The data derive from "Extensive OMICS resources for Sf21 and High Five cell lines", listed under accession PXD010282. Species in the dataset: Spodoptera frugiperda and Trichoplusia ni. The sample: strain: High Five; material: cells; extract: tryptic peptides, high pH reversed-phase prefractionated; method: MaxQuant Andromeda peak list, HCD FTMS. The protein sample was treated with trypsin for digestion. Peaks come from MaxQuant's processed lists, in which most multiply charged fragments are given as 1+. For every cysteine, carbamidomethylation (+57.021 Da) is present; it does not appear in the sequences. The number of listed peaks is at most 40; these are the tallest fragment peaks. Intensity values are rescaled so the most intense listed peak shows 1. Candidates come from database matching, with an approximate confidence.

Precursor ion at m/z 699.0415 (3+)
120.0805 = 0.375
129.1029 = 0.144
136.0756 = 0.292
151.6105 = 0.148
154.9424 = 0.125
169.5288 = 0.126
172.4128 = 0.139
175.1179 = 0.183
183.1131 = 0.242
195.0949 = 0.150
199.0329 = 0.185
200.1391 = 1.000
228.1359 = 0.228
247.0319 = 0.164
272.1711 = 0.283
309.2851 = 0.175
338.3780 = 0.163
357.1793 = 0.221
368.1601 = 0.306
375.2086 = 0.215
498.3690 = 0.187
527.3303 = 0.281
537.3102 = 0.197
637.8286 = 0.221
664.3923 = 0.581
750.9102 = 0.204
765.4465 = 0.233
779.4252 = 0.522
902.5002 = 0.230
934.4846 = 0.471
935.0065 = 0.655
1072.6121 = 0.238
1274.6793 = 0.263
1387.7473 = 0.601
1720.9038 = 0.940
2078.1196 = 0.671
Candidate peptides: {"QVFYGIISDGIHTHPAALR": "99%"}
Mods: none; Formula: C96H147N27O26; Share of listed intensity explained: 65%; Protein match: N-acetylglucosamine-6-phosphate deacetylase (LOC113508405, A0A7E5X217); Protein positions: 252-270; Species: Trichoplusia ni; Residues whose order the peaks leave open: Q1-V2, S8-D9, G10-I11, P15-L18
Peak labels:
mz,ion
175.1179,y1+
527.3303,y5+
664.3923,y6+
765.4465,y7+
902.5002,y8+
1072.6121,y10+
1274.6793,y12+
637.8286,y12++
1387.7473,y13+
750.9102,y14++
779.4252,y15++
1720.9038,y16+
934.4846,y17++
228.1359,b2+
375.2086,b3+
200.1391,a2+
368.1601,internal FYG
120.0805,immonium F
136.0756,immonium Y